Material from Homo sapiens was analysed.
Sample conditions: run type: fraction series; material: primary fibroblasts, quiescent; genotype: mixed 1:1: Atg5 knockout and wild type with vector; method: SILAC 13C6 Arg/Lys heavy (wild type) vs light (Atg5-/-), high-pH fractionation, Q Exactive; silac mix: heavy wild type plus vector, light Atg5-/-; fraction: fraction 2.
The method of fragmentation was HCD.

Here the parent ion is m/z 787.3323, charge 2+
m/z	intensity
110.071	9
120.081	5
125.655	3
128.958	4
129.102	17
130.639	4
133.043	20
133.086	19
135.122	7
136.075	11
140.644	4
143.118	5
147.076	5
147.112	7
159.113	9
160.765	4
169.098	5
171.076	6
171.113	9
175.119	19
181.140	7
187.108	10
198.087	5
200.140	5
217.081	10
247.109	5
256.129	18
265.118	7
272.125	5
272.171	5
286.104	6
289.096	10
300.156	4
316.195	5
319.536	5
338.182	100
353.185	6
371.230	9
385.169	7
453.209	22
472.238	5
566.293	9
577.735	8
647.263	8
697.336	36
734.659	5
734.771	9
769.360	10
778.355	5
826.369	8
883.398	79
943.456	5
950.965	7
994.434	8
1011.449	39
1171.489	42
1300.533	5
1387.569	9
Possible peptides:
1. VSSEC(cam)QGEMLDYR (99%)
Mods: carbamidomethylation on C5
Elemental formula: C63H100N18O25S2
Calculated monoisotopic mass: 1572.6548 Da
Cleavages seen: 11 of 12
From protein: Golgi apparatus protein 1 (GLG1, Q92896)
Protein positions: 415-427
Species: Homo sapiens
Order not fixed by the main ion series: V1-S2
Peak labels:
110.071	9	unknown
120.081	5	unknown
125.655	3	unknown
128.958	4	unknown
129.102	17	unknown
130.639	4	unknown
133.043	20	imm(C(cam))
133.086	19	unknown
135.122	7	unknown
136.075	11	imm(Y)
140.644	4	unknown
143.118	5	unknown
147.076	5	unknown
147.112	7	unknown
159.113	9	a2
160.765	4	unknown
169.098	5	b2-H2O
171.076	6	unknown
171.113	9	unknown
175.119	19	y1
181.140	7	unknown
187.108	10	b2
198.087	5	unknown
200.140	5	unknown
217.081	10	int SE
247.109	5	unknown
256.129	18	b3-H2O
265.118	7	unknown
272.125	5	unknown
272.171	5	unknown
286.104	6	unknown
289.096	10	int C(cam)Q
300.156	4	unknown
316.195	5	unknown
319.536	5	unknown
338.182	100	y2
353.185	6	unknown
371.230	9	unknown
385.169	7	b4-H2O
453.209	22	y3
472.238	5	unknown
566.293	9	y4
577.735	8	y9-NH3(2+)
647.263	8	unknown
697.336	36	y5
734.659	5	unknown
734.771	9	unknown
769.360	10	unknown
778.355	5	unknown
826.369	8	y6
883.398	79	y7
943.456	5	unknown
950.965	7	unknown
994.434	8	y8-NH3
1011.449	39	y8
1171.489	42	y9
1300.533	5	y10
1387.569	9	y11